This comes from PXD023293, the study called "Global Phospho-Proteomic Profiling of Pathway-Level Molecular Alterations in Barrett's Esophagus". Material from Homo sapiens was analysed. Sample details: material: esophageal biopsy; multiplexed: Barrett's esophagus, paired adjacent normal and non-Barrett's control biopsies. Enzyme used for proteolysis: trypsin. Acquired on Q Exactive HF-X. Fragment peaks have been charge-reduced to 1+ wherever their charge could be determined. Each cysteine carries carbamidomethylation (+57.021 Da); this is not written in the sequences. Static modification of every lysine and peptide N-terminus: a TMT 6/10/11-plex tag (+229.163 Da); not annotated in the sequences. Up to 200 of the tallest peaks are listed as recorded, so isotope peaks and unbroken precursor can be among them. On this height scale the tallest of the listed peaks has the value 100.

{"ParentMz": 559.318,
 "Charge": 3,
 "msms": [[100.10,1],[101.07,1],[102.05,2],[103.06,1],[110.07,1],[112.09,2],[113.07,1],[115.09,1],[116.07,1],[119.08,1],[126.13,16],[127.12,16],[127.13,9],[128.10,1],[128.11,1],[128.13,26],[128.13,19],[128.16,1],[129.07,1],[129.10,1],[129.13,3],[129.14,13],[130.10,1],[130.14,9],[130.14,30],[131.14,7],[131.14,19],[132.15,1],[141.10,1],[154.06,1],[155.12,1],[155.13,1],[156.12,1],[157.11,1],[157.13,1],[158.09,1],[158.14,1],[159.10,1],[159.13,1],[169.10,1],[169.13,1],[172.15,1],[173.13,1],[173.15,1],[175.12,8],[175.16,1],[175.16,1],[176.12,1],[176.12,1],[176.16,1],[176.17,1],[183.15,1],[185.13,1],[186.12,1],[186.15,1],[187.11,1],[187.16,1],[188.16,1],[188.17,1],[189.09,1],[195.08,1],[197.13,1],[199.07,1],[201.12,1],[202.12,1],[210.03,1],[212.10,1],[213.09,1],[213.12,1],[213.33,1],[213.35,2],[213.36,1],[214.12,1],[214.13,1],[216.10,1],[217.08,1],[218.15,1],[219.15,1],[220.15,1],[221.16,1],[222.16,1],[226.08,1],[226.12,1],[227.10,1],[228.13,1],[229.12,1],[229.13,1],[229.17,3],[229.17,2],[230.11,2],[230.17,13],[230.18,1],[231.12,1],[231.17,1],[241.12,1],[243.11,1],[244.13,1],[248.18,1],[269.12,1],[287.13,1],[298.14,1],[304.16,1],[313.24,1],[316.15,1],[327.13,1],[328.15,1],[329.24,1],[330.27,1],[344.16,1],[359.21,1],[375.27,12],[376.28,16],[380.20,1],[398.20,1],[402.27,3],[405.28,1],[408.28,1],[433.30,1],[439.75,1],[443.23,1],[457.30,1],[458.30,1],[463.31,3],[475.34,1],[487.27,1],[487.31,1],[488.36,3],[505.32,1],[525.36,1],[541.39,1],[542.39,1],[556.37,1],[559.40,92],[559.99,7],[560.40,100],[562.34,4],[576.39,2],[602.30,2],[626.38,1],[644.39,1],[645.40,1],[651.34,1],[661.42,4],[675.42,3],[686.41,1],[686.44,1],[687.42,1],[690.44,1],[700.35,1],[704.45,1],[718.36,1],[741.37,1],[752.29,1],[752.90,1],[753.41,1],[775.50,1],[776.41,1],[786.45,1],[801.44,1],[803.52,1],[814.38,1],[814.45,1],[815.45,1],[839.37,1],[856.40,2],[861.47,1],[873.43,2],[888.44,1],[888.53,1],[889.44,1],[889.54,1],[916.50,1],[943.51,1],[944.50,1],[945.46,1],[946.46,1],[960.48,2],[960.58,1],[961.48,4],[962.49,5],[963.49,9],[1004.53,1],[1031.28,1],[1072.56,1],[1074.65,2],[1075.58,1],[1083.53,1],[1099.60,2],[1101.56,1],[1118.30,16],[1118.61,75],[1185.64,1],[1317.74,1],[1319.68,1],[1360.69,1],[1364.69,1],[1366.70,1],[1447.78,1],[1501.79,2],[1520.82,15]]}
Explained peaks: 376.28 y1, 463.31 y2, 576.39 y3, 704.45 y4, 803.52 y5, 1074.65 y7, 1317.74 y9, 359.21 b1, 487.27 b2, 602.30 b3, 873.43 b5, 686.44 y4-H2O, 687.42 y4-NH3, 741.37 b4-NH3, 856.40 b5-NH3, 1083.53 b7-NH3, 101.07 immonium Q, 102.05 immonium E, 112.09 immonium R-NH3, 230.17 intact tag, 126.13 reporter, 127.12 reporter, 127.13 reporter, 128.13 reporter, 128.13 reporter, 129.13 reporter, 129.14 reporter, 130.14 reporter, 130.14 reporter, 131.14 reporter, 131.14 reporter, 103.06 immonium E iso1, 132.15 reporter iso1, 231.17 intact tag iso1
Peptide call: EQDRDVQLSK
Confidence: 0.90
Modifications: only the fixed ones
Formula: C65[13C]8H124N18[15N]2O24
Theoretical neutral mass: 1674.9306 Da
Explained intensity: 33%
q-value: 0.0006
Observed mass: 1674.932 Da